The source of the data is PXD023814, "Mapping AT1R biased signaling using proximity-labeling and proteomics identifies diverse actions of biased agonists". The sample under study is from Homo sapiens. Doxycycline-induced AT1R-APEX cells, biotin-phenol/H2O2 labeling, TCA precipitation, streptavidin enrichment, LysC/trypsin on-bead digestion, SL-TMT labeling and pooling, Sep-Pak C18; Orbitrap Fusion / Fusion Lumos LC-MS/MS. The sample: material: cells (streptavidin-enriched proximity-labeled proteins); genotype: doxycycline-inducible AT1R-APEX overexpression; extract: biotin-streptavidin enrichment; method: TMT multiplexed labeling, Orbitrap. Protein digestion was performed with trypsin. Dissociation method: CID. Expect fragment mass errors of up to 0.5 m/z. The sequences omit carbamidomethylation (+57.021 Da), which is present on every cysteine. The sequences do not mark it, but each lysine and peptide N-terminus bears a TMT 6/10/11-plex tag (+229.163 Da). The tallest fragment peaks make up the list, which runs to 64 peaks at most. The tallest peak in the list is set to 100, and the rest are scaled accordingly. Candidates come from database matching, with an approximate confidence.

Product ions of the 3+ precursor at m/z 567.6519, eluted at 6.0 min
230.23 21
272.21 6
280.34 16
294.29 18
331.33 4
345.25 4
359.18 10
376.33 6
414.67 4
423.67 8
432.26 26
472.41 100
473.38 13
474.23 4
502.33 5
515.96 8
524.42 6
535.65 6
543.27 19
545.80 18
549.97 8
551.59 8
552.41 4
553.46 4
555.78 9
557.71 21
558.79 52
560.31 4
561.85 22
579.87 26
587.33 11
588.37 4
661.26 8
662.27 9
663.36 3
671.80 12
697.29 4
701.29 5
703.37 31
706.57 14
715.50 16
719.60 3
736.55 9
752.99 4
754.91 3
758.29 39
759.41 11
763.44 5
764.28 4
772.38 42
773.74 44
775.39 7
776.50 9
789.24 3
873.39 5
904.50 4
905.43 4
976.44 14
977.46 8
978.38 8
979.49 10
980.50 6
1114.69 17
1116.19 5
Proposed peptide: KPSGDSQPSSPR
Estimated probability: 99%
Lower-ranked matches: none found
Modifications: only the fixed ones
Calculated monoisotopic mass: 1699.9259 Da
Mass error: +4.7 ppm
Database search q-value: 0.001
Protein match: Rho GTPase-activating protein 39 (ARHGAP39, Q9C0H5)
Position in protein: 294-305
Order not fixed by the main ion series: P2-G4, P8-S9, P11-R12
Annotated peaks: 294.29 -> b1^2, 359.18 -> y3, 472.41 -> b5^2, 515.96 -> b6^2, 543.27 -> y5, 557.71 -> y11^2, 561.85 -> prec-H2O^3, 579.87 -> b7^2, 587.33 -> b1, 588.37 -> b1 M+1, 671.80 -> b9^2, 706.57 -> b10-H2O^2, 715.50 -> b10^2, 758.29 -> y7, 759.41 -> y7 M+1, 873.39 -> y8, 1114.69 -> y11